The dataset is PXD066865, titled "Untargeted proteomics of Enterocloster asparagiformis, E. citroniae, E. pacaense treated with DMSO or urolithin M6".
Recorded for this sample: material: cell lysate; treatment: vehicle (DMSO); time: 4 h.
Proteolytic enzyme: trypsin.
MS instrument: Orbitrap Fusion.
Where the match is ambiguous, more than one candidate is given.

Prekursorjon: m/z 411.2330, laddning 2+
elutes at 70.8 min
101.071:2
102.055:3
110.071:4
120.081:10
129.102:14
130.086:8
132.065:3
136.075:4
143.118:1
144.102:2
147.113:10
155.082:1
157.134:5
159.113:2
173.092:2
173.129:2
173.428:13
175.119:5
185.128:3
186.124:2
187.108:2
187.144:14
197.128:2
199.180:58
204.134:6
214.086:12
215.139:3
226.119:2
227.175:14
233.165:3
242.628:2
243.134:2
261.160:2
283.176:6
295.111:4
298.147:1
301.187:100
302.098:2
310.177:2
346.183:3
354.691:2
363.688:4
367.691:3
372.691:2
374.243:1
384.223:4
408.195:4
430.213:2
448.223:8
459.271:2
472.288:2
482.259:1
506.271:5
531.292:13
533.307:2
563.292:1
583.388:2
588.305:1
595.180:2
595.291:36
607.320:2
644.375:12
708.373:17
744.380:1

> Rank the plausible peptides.
#1 ILFM(+15.99)PGK - very strong, 99%

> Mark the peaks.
{"120.081": "imm(F)", "129.102": "y1-H2O", "130.086": "y1-NH3", "147.113": "y1", "155.082": "internal PG", "186.124": "y2-H2O", "187.108": "y2-NH3", "199.180": "a2", "204.134": "y2", "227.175": "b2", "233.165": "internal LF-CO", "261.160": "internal LF", "283.176": "y3-H2O", "295.111": "internal FM(+15.99)", "298.147": "y5²⁺", "301.187": "y3", "354.691": "y6²⁺", "374.243": "b3", "384.223": "y4-CH4SO", "408.195": "internal LFM(+15.99)", "430.213": "y4-H2O", "448.223": "y4", "531.292": "y5-CH4SO", "595.291": "y5", "644.375": "y6-CH4SO", "708.373": "y6"}

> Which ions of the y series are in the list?
y1, y2, y3, y4, y5 and y6.

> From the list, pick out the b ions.
b2 and b3.